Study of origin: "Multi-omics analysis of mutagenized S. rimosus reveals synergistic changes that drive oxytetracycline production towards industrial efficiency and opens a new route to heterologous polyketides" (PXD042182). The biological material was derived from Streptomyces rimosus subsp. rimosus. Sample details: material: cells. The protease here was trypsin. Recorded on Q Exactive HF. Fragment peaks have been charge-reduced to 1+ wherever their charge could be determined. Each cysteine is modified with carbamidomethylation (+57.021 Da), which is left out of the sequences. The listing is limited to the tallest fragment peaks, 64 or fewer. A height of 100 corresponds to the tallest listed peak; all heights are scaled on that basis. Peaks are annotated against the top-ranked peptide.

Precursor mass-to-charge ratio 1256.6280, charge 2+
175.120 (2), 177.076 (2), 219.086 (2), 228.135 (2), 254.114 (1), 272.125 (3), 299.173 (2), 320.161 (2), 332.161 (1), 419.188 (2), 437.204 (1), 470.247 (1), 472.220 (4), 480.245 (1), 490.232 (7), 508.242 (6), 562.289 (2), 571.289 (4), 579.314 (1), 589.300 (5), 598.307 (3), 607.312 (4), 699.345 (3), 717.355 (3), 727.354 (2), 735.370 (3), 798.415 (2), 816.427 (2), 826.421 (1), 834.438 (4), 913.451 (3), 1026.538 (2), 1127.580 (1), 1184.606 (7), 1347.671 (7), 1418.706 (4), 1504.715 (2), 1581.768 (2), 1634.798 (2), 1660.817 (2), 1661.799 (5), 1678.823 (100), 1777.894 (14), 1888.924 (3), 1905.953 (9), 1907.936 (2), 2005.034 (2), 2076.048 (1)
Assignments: 175.120 -> y1, 228.135 -> internal-VQ, 272.125 -> b3-H2O, 299.173 -> internal-AVQ, 320.161 -> internal-TFA, 332.161 -> internal-PYA, 437.204 -> b4, 470.247 -> y4, 480.245 -> a5, 490.232 -> b5-H2O, 508.242 -> b5, 579.314 -> a6, 589.300 -> b6-H2O, 598.307 -> y5, 607.312 -> b6, 717.355 -> b7-H2O, 727.354 -> y6, 735.370 -> b7, 816.427 -> b8-H2O, 826.421 -> y7, 834.438 -> b8, 913.451 -> y8, 1026.538 -> y9, 1127.580 -> y10, 1184.606 -> y11, 1347.671 -> y12, 1418.706 -> y13, 1581.768 -> y14, 1660.817 -> y15-H2O, 1661.799 -> y15-NH3, 1678.823 -> y15, 1777.894 -> y16, 1888.924 -> y17-NH3, 1905.953 -> y17, 2005.034 -> y18, 2076.048 -> y19
Likeliest peptide: STTFAVQVPYAYGTLSVEQGTHR (very high)
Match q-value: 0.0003
Protein: Peptide chain release factor 2 (prfB, A0ABY3Z5C9)
Protein positions: 188-210
Observed mass: 2511.241 Da
Residues the ladder does not order: S1-F4, G20-H22